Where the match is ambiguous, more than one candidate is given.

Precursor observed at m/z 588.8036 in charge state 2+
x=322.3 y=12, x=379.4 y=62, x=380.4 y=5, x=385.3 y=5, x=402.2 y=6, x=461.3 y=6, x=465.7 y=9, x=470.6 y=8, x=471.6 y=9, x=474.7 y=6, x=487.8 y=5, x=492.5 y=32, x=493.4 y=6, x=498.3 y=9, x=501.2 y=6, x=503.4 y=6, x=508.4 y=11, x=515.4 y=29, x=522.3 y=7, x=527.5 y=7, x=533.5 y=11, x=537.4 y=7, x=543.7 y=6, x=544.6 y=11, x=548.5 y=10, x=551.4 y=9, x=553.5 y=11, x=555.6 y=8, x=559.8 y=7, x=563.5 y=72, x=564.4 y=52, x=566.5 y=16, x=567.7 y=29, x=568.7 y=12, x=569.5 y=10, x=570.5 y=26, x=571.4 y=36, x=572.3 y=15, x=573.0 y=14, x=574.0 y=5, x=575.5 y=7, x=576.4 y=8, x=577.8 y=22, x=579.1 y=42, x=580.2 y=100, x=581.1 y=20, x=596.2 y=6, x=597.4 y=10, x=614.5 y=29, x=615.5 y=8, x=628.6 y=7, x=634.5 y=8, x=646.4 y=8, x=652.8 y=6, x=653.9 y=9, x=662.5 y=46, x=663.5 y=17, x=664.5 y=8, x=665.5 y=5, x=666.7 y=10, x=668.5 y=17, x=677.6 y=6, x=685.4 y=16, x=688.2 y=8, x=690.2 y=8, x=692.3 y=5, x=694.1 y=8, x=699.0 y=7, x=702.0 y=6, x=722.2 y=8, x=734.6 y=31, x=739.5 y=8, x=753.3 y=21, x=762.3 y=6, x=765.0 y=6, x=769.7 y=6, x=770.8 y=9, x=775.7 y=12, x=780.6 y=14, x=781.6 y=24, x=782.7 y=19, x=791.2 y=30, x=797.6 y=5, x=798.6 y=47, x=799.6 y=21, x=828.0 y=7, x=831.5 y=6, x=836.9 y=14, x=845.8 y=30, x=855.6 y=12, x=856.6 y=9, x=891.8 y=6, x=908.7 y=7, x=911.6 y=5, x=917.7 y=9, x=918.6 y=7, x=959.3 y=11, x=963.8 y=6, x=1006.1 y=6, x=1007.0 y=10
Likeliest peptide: GNDDLVALGFR - 99%
Modifications: none
Chemical formula: C51H81N15O17
Explained intensity: 37%
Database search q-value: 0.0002
Observed mass: 1175.593 Da
Order taken from the database: G1-D4, F10-R11
Fragment ions:
y2	322.3
y3	379.4
y3 13C	380.4
b4-NH3	385.3
b4	402.2
y4	492.5
y4 13C	493.4
b5-NH3	498.3
b5	515.4
y5	563.5
precursor-H2O^2+	580.2
b6-NH3	597.4
b6	614.5
b6 13C	615.5
y6	662.5
y6 13C	663.5
b7	685.4
y7	775.7
b8	798.6
b8 13C	799.6
b9	855.6

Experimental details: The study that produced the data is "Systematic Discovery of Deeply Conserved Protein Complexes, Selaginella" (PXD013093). The sample derives from Selaginella moellendorffii. Sample details: run type: fraction series; material: green tissue; extract: native protein extract, size exclusion chromatography; fraction: SEC fraction 05. Digestion was done with trypsin. Tandem mass spectra were obtained on Orbitrap Fusion Lumos. Expect fragment mass errors of up to 0.5 m/z.